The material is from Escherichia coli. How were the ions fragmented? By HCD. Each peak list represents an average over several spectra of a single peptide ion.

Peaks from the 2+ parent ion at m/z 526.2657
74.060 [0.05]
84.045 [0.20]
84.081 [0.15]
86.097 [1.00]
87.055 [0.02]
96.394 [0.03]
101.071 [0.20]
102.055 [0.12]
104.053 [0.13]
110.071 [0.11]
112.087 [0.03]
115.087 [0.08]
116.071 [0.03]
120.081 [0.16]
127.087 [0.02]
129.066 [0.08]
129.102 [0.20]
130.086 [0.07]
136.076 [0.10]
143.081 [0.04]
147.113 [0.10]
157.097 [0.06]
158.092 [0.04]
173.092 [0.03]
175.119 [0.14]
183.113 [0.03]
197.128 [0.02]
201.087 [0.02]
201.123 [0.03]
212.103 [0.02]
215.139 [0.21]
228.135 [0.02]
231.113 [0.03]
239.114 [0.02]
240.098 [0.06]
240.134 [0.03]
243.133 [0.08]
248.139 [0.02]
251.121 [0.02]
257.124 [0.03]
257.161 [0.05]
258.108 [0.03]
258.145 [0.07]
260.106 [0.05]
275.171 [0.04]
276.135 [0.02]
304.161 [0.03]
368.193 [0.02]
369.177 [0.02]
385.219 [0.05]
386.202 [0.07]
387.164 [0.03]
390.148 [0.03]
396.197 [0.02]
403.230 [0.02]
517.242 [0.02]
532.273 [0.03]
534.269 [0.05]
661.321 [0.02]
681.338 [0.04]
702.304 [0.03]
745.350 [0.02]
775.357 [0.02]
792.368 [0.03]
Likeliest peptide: IEQFMQQK
Conf.: 0.99
Modified residues: none | Calculated monoisotopic mass: 1050.5168 Da | Intensity explained: 70% | Cleavages seen: 6 of 7 | Protein match: RecBCD enzyme subunit RecD (recD, P04993) | Location: 458-465 | Stretches of unproven order: I1-E2
Identified fragments:
74.060 [0.05] "?"
84.045 [0.20] "imm. E-H2O"
84.081 [0.15] "imm. K-NH3"
86.097 [1.00] "imm. L/I"
87.055 [0.02] "?"
96.394 [0.03] "?"
101.071 [0.20] "imm. Q"
102.055 [0.12] "imm. E"
104.053 [0.13] "imm. M"
110.071 [0.11] "?"
112.087 [0.03] "?"
115.087 [0.08] "?"
116.071 [0.03] "?"
120.081 [0.16] "imm. F"
127.087 [0.02] "?"
129.066 [0.08] "?"
129.102 [0.20] "y1-H2O"
130.086 [0.07] "y1-NH3"
136.076 [0.10] "?"
143.081 [0.04] "?"
147.113 [0.10] "y1"
157.097 [0.06] "?"
158.092 [0.04] "?"
173.092 [0.03] "?"
175.119 [0.14] "?"
183.113 [0.03] "?"
197.128 [0.02] "?"
201.087 [0.02] "?"
201.123 [0.03] "?"
212.103 [0.02] "?"
215.139 [0.21] "a2"
228.135 [0.02] "?"
231.113 [0.03] "?"
239.114 [0.02] "?"
240.098 [0.06] "internal EQ-H2O"
240.134 [0.03] "?"
243.133 [0.08] "b2"
248.139 [0.02] "internal QF-CO"
251.121 [0.02] "?"
257.124 [0.03] "internal QQ"
257.161 [0.05] "y2-H2O"
258.108 [0.03] "internal EQ"
258.145 [0.07] "y2-NH3"
260.106 [0.05] "internal MQ"
275.171 [0.04] "y2"
276.135 [0.02] "internal QF"
304.161 [0.03] "?"
368.193 [0.02] "?"
369.177 [0.02] "?"
385.219 [0.05] "y3-H2O"
386.202 [0.07] "y3-NH3"
387.164 [0.03] "?"
390.148 [0.03] "?"
396.197 [0.02] "?"
403.230 [0.02] "y3"
517.242 [0.02] "?"
532.273 [0.03] "?"
534.269 [0.05] "y4"
661.321 [0.02] "?"
681.338 [0.04] "y5"
702.304 [0.03] "?"
745.350 [0.02] "?"
775.357 [0.02] "?"
792.368 [0.03] "y6-NH3"